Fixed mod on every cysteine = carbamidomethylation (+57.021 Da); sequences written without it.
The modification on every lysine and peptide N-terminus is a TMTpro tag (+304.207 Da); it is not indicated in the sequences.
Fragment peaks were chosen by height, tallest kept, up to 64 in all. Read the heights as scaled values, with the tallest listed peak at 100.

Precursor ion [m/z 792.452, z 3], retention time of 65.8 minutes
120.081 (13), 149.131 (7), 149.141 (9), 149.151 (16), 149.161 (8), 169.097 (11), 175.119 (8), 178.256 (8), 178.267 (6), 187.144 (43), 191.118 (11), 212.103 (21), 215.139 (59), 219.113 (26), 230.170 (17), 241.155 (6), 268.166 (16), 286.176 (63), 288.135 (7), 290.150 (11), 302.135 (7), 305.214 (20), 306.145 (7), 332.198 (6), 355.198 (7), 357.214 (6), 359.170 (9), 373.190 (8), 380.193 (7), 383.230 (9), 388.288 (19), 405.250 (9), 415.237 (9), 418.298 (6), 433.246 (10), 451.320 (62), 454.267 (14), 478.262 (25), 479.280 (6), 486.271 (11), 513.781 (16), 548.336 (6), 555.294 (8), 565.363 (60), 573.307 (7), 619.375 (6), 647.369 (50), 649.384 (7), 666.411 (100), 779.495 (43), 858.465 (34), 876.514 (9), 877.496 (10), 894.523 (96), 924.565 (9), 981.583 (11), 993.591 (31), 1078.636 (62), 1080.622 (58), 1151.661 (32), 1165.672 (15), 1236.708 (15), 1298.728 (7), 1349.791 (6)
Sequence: SSPAPNPALASPGPAQLQLVR
ID confidence: 99%
Elemental formula: C99[13C]7H176N28[15N]2O31; Theoretical neutral mass: 2374.3293 Da; Backbone bonds with an ion: 10 of 20; Protein: KN motif and ankyrin repeat domain-containing protein 3 (Kank3, Q9Z1P7); Residues: 166-186; Residues whose order the peaks leave open: S1-S2, P3-A4, P5-N6, P7-A8, P14-V20
Ion assignments:
ion	m/z
y1	175.119
y8	924.565
y9	981.583
y10	1078.636
y11	1165.672
y12	1236.708
y13	1349.791
b2	479.280
b4	647.369
b6	858.465
y8-NH3++	454.267
a3	548.336
a4	619.375
intact tag	305.214

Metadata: Derived from Mus musculus. Conditions of this sample: material: heart. Peptides were generated by digestion with trypsin. Tandem mass spectra were obtained on Orbitrap Fusion Lumos by means of HCD fragmentation.